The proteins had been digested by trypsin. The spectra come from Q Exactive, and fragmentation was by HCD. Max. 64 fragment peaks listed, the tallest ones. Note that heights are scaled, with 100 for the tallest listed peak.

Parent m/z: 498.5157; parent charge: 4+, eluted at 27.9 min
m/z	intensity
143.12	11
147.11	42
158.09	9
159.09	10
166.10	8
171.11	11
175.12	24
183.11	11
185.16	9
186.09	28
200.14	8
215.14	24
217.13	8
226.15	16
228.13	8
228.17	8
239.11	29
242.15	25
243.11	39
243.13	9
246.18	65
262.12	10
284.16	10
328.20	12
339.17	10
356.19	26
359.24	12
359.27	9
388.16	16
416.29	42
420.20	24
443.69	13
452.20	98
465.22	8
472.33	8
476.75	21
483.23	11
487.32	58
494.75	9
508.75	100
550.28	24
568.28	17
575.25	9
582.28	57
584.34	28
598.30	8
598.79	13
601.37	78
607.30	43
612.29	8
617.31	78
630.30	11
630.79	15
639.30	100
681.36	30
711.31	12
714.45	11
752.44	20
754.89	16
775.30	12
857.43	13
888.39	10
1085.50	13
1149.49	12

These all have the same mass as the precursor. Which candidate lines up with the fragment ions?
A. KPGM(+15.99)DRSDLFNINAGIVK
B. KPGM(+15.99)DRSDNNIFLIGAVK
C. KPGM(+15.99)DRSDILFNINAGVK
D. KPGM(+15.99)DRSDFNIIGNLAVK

The answer is A, KPGM(+15.99)DRSDLFNINAGIVK. b and y ions matched in the spectrum: 12 for A, 5 for B, 6 for C and 8 for D.

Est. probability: 0.99
Annotated peaks:
GI-28 internal 143.12
y_1 147.11
NA-28 internal 158.09
GI internal 171.11
NA internal 186.09
NI-28 internal 200.14
b_2 226.15
NI internal 228.13
y_2-18 228.17
AGI internal 242.15
NAG internal 243.11
y_2 246.18
FN internal 262.12
INAG internal 356.19
y_3 359.27
y_4 416.29
b_8-17(2+) 443.69
b_8(2+) 452.20
y_5 487.32
b_9(2+) 508.75
b_10(2+) 582.28
y_6-17 584.34
y_6 601.37
b_11-18(2+) 630.30
b_11-17(2+) 630.79
b_11(2+) 639.30
y_7 714.45